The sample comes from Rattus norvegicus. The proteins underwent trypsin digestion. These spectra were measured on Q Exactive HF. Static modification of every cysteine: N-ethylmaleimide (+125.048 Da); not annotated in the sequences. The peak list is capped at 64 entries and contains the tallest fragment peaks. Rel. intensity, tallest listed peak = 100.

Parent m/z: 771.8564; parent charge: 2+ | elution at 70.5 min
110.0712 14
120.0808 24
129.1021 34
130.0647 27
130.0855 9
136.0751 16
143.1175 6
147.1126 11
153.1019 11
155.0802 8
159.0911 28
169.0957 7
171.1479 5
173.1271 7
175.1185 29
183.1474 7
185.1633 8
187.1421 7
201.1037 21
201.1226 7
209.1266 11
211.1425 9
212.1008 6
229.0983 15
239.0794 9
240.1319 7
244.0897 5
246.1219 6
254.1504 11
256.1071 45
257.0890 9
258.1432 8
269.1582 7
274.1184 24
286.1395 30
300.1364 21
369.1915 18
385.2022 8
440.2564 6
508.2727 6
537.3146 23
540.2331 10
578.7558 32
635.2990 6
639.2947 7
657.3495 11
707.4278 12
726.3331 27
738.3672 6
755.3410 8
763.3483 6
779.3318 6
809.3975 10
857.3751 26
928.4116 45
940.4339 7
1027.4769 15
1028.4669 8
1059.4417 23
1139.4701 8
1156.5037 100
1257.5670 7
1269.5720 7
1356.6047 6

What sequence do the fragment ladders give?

Precursor m/z = 771.8564, charge = 2+, neutral mass = 1541.698 Da.

y-ion series, C-terminus onward, starting at 19.018 (water plus a proton):
y1 175.1185: +156.1007 = R
y3 540.2331: +365.1146 = a gap consistent with C(+125.05) + H
y4 639.2947: +99.0616 = V
y5 726.3331: +87.0384 = S
y6 857.3751: +131.0420 = M
y7 928.4116: +71.0365 = A
y8 1059.4417: +131.0301 = M
y9 1156.5037: +97.0620 = P
y10 1269.5720: +113.0683 = L/I
y11 1356.6047: +87.0327 = S
Step from the last y ion to MH+: 186.10 = W

Result: WSLPMAMSV<365.1146>R, incomplete where a mass is shown. L = Leu or Ile.

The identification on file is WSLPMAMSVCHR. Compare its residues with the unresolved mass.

C(nem)H accounts for the 365.1146 gap (calc. 365.116).
Its calculated mass is 1541.694 Da, and the precursor gives 1541.698.

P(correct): 99%
What each peak is:
ion	m/z
imm. H	110.0712
imm. W	159.0911
int. SL-CO	173.1271
y1	175.1185
int. LP-CO	183.1474
int. PM-CO	201.1037
int. SL	201.1226
int. LP	211.1425
int. PM	229.0983
a2	246.1219
b2-H2O	256.1071
b2	274.1184
int. PMA	300.1364
b3-H2O	369.1915
y3	540.2331
y9^2	578.7558
y10^2	635.2990
y4	639.2947
y5	726.3331
prec-NH3^2	763.3483
y6	857.3751
y7	928.4116
y8	1059.4417
y9-NH3	1139.4701
y9	1156.5037
y10	1269.5720
y11	1356.6047